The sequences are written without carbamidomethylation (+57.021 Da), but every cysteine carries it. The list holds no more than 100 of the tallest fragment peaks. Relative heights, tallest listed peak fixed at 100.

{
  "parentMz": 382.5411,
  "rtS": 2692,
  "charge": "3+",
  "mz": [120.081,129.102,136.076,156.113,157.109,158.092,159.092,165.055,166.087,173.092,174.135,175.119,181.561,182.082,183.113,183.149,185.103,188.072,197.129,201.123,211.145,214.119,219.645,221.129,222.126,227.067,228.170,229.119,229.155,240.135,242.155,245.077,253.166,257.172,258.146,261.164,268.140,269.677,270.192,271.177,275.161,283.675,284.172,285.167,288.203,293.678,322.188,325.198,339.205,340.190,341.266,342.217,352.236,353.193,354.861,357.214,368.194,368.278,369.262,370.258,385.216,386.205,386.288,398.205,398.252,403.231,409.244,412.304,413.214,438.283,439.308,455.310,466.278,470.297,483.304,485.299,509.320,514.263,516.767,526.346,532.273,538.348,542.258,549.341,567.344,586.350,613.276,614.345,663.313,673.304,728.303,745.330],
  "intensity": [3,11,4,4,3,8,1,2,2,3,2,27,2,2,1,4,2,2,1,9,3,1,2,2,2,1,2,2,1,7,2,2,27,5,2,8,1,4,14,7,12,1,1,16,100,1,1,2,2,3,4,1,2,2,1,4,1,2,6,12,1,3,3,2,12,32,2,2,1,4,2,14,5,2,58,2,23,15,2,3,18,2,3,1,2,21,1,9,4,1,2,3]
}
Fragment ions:
157.109,y1-H2O
158.092,y1-NH3
175.119,y1
201.123,internal DL-CO
214.119,internal VN
227.067,internal ED-H2O
229.119,internal DL
242.155,b4 2+
245.077,internal ED
253.166,b2-NH3
270.192,b2
271.177,y2-NH3
288.203,y2
341.266,a3
352.236,b3-NH3
369.262,b3
385.216,y3-H2O
386.205,y3-NH3
403.231,y3
455.310,a4
466.278,b4-NH3
483.304,b4
514.263,y4-H2O
516.767,y8 2+
532.273,y4
586.350,a5
614.345,b5
663.313,y5
Best hit: IRVNMEDLR
Assignment confidence: 99%
Calculated monoisotopic mass: 1144.6023 Da
Precursor error: -0.7 ppm
Matched intensity: 64%
Bond coverage: 8 of 8
Peptide ends: one end was not made by the enzyme

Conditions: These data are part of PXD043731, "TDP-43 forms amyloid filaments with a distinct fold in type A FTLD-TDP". Sample: Homo sapiens. The peptides come from proteins digested with chymotrypsin. The measurements used Orbitrap Eclipse as the mass spectrometer and HCD for fragmentation.